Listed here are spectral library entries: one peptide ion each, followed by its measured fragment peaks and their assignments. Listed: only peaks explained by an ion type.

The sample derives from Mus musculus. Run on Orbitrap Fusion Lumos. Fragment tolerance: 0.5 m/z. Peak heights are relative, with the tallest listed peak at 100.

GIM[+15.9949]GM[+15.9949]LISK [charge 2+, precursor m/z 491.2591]
(635.3,100) (b6)
(129.1,80) (y1-H2O)
(234.1,80) (y2)
(318.3,71) (b3)
(147.1,70) (y1)
(748.4,46) (b7)
(607.3,45) (y5)
(636.3,36) (b6 iso1)
(304.3,31) (y5^2)
(482.5,22) (parent-H2O^2)
(817.4,19) (b8-H2O)
(807.5,19) (a8)
(749.4,17) (b7 iso1)
(347.2,16) (y3)
(608.3,14) (y5 iso1)
(835.4,12) (b8)
Confidence: 85%
Close rivals: DAMFGILSK 10%

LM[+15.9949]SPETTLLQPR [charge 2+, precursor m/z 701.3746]
(1054.7,100) (y9)
(1141.7,97) (y10)
(1055.7,68) (y9 iso1)
(1142.6,54) (y10 iso1)
(272.2,42) (y2)
(727.4,42) (y6)
(828.5,38) (y7)
(261.2,37) (b2)
(571.3,33) (y10^2)
(626.4,31) (y5)
(330.1,27) (b3-H2O)
Confidence: 99%